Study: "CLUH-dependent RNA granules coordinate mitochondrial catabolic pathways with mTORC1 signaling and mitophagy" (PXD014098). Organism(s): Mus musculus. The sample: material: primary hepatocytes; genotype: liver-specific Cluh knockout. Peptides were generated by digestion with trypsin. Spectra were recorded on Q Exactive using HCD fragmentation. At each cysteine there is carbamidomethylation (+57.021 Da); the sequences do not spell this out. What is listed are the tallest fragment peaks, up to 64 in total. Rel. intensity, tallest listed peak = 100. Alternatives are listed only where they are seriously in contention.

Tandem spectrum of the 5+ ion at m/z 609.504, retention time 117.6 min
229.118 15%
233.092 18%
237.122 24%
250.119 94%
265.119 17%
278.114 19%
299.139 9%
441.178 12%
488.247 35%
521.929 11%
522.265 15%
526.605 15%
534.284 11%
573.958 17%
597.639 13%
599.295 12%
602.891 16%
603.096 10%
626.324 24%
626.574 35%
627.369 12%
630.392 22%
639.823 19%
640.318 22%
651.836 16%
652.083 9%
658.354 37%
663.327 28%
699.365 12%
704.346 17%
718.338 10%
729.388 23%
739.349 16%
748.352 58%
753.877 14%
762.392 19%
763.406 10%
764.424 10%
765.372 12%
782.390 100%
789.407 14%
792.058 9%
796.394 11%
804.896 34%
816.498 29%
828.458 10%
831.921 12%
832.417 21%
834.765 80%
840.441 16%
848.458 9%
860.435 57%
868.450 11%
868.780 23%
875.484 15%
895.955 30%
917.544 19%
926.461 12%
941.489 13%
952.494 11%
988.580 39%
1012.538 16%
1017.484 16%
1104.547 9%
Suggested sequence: NYYTPDRMVLAGVGVEHEHLVECARK - very strong
Elemental formula: C132H207N39O40S2; Calculated monoisotopic mass: 3042.4804 Da; Intensity explained: 52%; Bonds covered: 16 of 25; Source protein: Mitochondrial-processing peptidase subunit alpha (Pmpca, Q9DC61); Residues: 243-268; Residues the ladder does not order: N1-Y2, P5-V9, H17-E18, C23-K26
Fragment annotation: 229.118 -> int(VE); 237.122 -> int(YT-CO); 250.119 -> a2; 265.119 -> int(YT); 278.114 -> b2; 441.178 -> b3; 521.929 -> y13+++; 522.265 -> y13+++ iso1; 534.284 -> y4; 573.958 -> y15+++; 597.639 -> y16+++; 599.295 -> int(PDRMV); 639.823 -> y10++; 663.327 -> y5; 704.346 -> y11++; 753.877 -> y12++; 762.392 -> y6; 782.390 -> y13++; 831.921 -> y14++; 832.417 -> y14++ iso1; 834.765 -> y22+++; 860.435 -> y15++; 868.450 -> y23+++; 868.780 -> y23+++ iso1; 875.484 -> y7; 895.955 -> y16++; 952.494 -> y17++; 1012.538 -> y8